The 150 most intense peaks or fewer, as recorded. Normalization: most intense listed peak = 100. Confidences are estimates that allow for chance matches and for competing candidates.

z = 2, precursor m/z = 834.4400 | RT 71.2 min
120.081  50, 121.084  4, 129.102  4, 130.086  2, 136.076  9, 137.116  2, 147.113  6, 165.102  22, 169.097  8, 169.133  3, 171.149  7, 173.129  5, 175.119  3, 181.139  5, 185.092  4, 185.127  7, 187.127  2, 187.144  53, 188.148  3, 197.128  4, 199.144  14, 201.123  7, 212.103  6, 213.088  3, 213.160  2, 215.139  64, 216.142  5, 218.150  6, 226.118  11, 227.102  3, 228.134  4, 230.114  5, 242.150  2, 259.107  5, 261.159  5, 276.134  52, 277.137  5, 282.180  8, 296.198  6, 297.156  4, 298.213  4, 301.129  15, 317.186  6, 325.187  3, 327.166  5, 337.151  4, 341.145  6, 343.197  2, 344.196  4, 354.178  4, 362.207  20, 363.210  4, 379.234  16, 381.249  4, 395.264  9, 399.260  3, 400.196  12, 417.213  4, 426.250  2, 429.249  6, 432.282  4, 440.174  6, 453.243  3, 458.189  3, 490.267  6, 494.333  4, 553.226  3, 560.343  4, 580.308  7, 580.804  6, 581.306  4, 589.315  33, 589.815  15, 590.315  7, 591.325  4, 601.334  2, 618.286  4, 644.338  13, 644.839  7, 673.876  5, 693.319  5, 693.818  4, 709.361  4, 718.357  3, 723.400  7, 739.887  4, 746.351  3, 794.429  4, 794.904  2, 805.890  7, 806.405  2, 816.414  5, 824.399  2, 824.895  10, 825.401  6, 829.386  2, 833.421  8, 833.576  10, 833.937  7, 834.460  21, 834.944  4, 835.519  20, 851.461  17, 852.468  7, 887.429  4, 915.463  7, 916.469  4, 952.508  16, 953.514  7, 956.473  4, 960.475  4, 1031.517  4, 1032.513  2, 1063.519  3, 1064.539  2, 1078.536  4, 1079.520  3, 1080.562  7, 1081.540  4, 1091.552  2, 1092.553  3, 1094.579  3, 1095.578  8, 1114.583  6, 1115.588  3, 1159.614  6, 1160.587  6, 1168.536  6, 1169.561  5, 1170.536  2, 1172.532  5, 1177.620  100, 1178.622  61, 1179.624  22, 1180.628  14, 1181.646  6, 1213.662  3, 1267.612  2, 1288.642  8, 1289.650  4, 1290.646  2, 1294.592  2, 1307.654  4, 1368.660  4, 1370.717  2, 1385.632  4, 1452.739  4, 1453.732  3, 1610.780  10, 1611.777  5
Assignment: TLFQPQTGAYQTLAK as its M+1 isotope
Reliability: 90%
PTMs: none
Calculated mass: 1665.8726 Da
Matched intensity: 60%
Source protein: Protein transport protein Sec24C (SEC24C, P53992)
Organism: Homo sapiens
Neutral mass: 1666.865 Da (M+1 peak)
Assigned peaks:
| m/z | ion |
|---|---|
| 120.081 | imm. F |
| 121.084 | imm. F+i |
| 129.102 | y1-H2O |
| 130.086 | y1-NH3 |
| 136.076 | imm. Y |
| 147.113 | y1 |
| 185.127 | int(LA) |
| 187.144 | a2 |
| 188.148 | a2+i |
| 197.128 | b2-H2O |
| 201.123 | y2-NH3 |
| 212.103 | int(QT-H2O) |
| 215.139 | b2 |
| 216.142 | b2+i |
| 218.150 | y2 |
| 226.118 | int(QP) |
| 230.114 | int(QT) |
| 261.159 | int(LF) |
| 276.134 | int(FQ) |
| 277.137 | int(FQ)+i |
| 325.187 | int(QTL-H2O) |
| 327.166 | int(PQT) |
| 343.197 | int(QTL) |
| 344.196 | b3-H2O |
| 354.178 | int(QPQ) |
| 362.207 | b3 |
| 363.210 | b3+i |
| 432.282 | y4 |
| 490.267 | b4 |
| 560.343 | y5 |
| 580.308 | y11-H2O(2+) |
| 589.315 | y11(2+) |
| 589.815 | y11(2+)+i |
| 590.315 | y11(2+)+2i |
| 618.286 | int(PQTGAY) |
| 644.338 | y12-H2O(2+) |
| 644.839 | y12-H2O(2+)+i |
| 718.357 | y13-NH3(2+) |
| 723.400 | y6 |
| 794.429 | y7 |
| 816.414 | b7 |
| 851.461 | y8 |
| 852.468 | y8+i |
| 952.508 | y9 |
| 953.514 | y9+i |
| 1080.562 | y10 |
| 1159.614 | y11-H2O |
| 1160.587 | y11-NH3 |
| 1177.620 | y11 |
| 1178.622 | y11+i |
| 1179.624 | y11+2i |
| 1180.628 | y11+3i |
| 1288.642 | y12-NH3 |
| 1289.650 | y12-NH3+i |
| 1290.646 | y12-NH3+2i |
| 1452.739 | y13 |
| 1453.732 | y13+i |

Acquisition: Sample from Homo sapiens. Digested with trypsin. Note that fragmentation was by HCD.